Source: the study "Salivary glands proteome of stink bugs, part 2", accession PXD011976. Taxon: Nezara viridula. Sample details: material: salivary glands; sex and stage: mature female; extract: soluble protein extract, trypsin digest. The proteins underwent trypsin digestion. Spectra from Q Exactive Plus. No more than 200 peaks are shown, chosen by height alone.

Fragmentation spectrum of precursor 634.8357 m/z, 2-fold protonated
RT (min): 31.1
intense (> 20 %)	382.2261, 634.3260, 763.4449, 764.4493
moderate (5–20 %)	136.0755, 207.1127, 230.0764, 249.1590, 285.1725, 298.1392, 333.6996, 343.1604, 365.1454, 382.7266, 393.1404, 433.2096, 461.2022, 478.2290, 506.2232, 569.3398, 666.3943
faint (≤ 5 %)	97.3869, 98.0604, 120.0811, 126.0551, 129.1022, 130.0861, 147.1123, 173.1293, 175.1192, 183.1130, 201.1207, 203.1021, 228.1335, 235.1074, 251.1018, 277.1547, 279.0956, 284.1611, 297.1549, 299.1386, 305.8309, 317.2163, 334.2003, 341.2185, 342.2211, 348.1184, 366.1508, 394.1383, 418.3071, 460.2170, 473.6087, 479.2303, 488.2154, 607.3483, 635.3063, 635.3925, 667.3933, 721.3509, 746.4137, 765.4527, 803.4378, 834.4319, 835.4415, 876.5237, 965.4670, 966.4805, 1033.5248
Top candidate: GGDYLPPPPLSR
Confidence: very likely
Calculated monoisotopic mass: 1267.6561 Da
Explained intensity: 72%
Cleavages seen: 6 of 11
Source protein: RNA-binding protein lark (NEZAVI_LOCUS15003, A0A9P0MWU7)
Residues: 282-293
Taxon: Nezara viridula
Annotation:
ion	m/z
y7	763.44
y7²⁺	382.23
y7 13C	764.45
immonium Y	136.08
a4	365.15
a5	478.23
y7²⁺ 13C	382.73
y6	666.39
b4	393.14
y6²⁺	333.70
b5	506.22
b3	230.08
y5	569.34
int YL-CO	249.16
int YL	277.15
y7-NH3	746.41
y8	876.52
y6²⁺ 13C	334.20
y7 13C2	765.45
y6 13C	667.39
a5 13C	479.23
a4 13C	366.15
b5-H2O	488.22
int DY	279.10
int DY-CO	251.10
y1	175.12